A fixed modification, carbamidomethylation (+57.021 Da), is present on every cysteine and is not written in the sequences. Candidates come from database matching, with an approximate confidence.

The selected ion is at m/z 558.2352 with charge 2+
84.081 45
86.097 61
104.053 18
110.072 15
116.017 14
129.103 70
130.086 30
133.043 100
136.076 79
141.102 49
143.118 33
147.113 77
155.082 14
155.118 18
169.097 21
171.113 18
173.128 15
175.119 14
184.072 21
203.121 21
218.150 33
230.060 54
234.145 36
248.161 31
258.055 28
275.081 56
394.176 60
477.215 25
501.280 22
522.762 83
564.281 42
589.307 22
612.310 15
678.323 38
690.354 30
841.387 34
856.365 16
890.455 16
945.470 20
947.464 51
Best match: CNYNGLCSK (0.99)
Chemical formula: C44H70N14O16S2; Precursor mass error: +2.0 ppm; Backbone bonds with an ion: 6 of 8; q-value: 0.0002; Stretches of unproven order: C1-N2, G5-L6
Peaks accounted for: 84.081 is K-NH3 immonium, 86.097 is L/I immonium, 129.103 is y1-H2O, 130.086 is y1-NH3, 133.043 is a1, 136.076 is Y immonium, 143.118 is internal GL-CO, 147.113 is y1, 171.113 is internal GL, 234.145 is y2, 258.055 is b2-NH3, 275.081 is b2, 394.176 is y3, 564.281 is y5, 678.323 is y6, 841.387 is y7

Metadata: Proteins were proteolysed with trypsin. The fragmentation method was HCD.